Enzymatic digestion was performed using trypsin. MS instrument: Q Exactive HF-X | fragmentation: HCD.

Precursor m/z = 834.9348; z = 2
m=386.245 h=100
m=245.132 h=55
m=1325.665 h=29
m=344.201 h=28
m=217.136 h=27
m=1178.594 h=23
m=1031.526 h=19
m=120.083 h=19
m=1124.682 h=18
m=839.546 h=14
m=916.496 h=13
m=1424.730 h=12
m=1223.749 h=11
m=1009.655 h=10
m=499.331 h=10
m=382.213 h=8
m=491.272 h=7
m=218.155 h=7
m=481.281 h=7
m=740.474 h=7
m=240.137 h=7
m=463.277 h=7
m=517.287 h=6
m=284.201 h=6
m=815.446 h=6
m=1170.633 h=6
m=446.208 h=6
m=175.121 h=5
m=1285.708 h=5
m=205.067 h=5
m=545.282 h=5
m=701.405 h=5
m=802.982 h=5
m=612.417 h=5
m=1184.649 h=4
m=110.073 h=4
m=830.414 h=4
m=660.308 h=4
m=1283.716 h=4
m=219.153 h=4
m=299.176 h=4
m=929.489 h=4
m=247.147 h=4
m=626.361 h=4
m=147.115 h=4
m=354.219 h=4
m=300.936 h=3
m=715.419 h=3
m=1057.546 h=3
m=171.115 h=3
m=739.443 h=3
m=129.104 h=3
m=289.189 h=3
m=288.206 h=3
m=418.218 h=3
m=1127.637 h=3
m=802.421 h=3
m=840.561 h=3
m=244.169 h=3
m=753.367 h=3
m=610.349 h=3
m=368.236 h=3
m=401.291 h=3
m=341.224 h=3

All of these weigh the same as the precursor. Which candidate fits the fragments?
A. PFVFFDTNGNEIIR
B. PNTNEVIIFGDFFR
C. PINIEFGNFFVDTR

(A)
Count of matched b and y ions: 14 for A, 1 for B and 1 for C.

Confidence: high, 99%
Annotated peaks:
175.121 → y1
288.206 → y2
401.291 → y3
701.405 → y6
815.446 → y7
916.496 → y8
1031.526 → y9
1178.594 → y10
1325.665 → y11
1424.730 → y12
245.132 → b2
344.201 → b3
491.272 → b4
753.367 → b6
217.136 → a2
463.277 → a4
219.153 → int FV-CO
247.147 → int FV
120.083 → imm(F)